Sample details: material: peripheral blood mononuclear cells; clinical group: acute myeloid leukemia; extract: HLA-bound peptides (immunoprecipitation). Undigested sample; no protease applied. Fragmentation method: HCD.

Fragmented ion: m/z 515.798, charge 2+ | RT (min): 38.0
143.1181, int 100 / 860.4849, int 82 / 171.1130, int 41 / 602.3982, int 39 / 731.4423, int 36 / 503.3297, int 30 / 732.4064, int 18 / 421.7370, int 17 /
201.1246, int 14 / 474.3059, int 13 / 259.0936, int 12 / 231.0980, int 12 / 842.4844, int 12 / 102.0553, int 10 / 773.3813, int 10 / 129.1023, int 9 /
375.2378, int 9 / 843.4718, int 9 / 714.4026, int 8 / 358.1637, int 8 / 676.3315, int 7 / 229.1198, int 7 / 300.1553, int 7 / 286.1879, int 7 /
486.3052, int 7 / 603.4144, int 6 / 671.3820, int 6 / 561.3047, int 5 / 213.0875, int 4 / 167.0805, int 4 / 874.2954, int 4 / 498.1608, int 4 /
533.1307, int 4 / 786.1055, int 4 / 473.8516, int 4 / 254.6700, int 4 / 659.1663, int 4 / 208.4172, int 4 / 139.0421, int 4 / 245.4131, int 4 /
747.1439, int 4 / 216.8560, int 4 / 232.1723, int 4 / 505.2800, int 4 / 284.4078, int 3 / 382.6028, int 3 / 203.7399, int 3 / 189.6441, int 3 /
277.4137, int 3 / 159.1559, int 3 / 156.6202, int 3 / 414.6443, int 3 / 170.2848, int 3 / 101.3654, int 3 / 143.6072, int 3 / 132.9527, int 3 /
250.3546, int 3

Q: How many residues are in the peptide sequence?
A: 9 residues.

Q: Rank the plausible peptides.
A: GLEEKVSRL, very strong

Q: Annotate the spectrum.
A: 102.0553 -> imm E, 143.1181 -> a2, 171.1130 -> b2, 231.0980 -> int EE-CO, 259.0936 -> int EE, 300.1553 -> b3, 375.2378 -> y3, 421.7370 -> y7-H2O++, 474.3059 -> y4, 602.3982 -> y5, 731.4423 -> y6, 842.4844 -> y7-H2O, 860.4849 -> y7

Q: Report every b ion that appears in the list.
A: b2 and b3.

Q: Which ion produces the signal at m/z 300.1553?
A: The ion b3 gives the peak at m/z 300.1553; it corresponds to the first 3 residues (GLE), charge 1+.

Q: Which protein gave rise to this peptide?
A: Cingulin (CGN, Q9P2M7), residues 966 to 974.

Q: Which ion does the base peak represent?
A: m/z 143.1181 is assigned as a2, that is, the first 2 residues (GL), charge 1+, minus CO.